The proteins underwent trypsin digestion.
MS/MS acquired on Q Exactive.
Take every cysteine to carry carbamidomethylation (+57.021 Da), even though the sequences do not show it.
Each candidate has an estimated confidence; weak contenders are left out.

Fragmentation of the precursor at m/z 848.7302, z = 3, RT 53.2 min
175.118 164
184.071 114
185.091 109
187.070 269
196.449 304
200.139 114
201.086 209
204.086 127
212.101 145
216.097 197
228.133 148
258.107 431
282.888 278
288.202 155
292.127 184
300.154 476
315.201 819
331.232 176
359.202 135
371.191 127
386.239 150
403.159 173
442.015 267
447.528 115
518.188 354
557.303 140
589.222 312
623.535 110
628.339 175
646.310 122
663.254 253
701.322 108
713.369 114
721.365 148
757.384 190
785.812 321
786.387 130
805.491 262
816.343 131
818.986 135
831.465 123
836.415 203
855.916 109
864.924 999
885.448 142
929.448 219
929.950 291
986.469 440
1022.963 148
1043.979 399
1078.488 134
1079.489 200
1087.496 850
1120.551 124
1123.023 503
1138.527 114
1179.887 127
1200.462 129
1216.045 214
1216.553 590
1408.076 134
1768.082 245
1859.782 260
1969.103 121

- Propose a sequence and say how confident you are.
  LGEASDNEGTETDRLAQEAGNAPAK - firm, 99%

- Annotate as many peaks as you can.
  {"int. GE": 187.070, "y2-H2O": 200.139, "int. EA": 201.086, "int. QE": 258.107, "b3": 300.154, "y3": 315.201, "b4": 371.191, "y4": 386.239, "y6": 557.303, "y7": 628.339, "y14²⁺": 721.365, "y8": 757.384, "b8": 816.343, "y16²⁺": 836.415, "y17-H2O²⁺": 855.916, "y17²⁺": 864.924, "y9": 885.448, "y18²⁺": 929.448, "y18²⁺ iso1": 929.950, "y19²⁺": 986.469, "b20²⁺": 1022.963, "y20²⁺": 1043.979, "y21-H2O²⁺": 1078.488, "y21²⁺": 1087.496, "y22²⁺": 1123.023, "y24²⁺": 1216.045, "y24²⁺ iso1": 1216.553}

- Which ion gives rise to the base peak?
  You are looking at y17²⁺ at m/z 864.924, which corresponds to the last 17 residues (GTETDRLAQEAGNAPAK), charge 2+.

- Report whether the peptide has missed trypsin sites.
  Missed sites: 1, after R14.

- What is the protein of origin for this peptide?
  Centrosomal protein 170B (CEP170B, A0A671XFE6), residues 1188 to 1212.